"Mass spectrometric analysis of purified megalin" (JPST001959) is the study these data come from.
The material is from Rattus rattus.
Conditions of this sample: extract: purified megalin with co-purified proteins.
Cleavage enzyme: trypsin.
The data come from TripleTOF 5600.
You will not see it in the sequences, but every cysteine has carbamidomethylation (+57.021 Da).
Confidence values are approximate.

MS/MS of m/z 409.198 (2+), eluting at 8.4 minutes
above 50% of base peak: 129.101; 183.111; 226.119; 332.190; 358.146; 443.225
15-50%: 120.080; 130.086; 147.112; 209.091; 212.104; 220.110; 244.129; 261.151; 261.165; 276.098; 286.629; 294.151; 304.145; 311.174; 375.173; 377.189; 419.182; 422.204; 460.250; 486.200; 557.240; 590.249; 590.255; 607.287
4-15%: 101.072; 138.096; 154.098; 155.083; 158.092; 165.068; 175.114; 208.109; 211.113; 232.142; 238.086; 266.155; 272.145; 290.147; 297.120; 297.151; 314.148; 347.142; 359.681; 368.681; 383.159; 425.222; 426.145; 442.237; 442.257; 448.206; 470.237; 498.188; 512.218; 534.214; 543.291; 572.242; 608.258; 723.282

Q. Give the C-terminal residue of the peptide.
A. K, that is, lysine.

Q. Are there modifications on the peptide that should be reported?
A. Yes, report cyclisation to pyroglutamate on the N-terminus and oxidation on M3.

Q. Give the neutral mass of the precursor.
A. 816.381 Da, from (m/z − 1.00728) × 2.

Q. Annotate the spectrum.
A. [(129.10, "y(1)-H2O"), (130.09, "y(1)-NH3"), (147.11, "y(1)"), (183.11, "a(2)"), (244.13, "y(2)-NH3"), (261.15, "y(2)"), (272.15, "y(5)-CH4SO++"), (304.15, "y(5)++"), (332.19, "y(3)"), (358.15, "b(3)"), (422.20, "b(4)-CH4SO"), (442.24, "y(4)-H2O"), (443.23, "y(4)-NH3"), (460.25, "y(4)"), (486.20, "b(4)"), (557.24, "b(5)"), (590.26, "y(5)-NH3"), (607.29, "y(5)")]

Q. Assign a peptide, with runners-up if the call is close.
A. (-17.03)-QVM(+15.99)QANK
P(correct): 98%

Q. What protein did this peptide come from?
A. Low-density lipoprotein receptor-related protein 2 (Lrp2, P98158, Rattus norvegicus), residues 1665 to 1671 (not unique: other genes encoding it, 1).

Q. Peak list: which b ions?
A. b3, b4 and b5.

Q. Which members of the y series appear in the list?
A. y1, y2, y3, y4 and y5.

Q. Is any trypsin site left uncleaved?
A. No missed cleavages.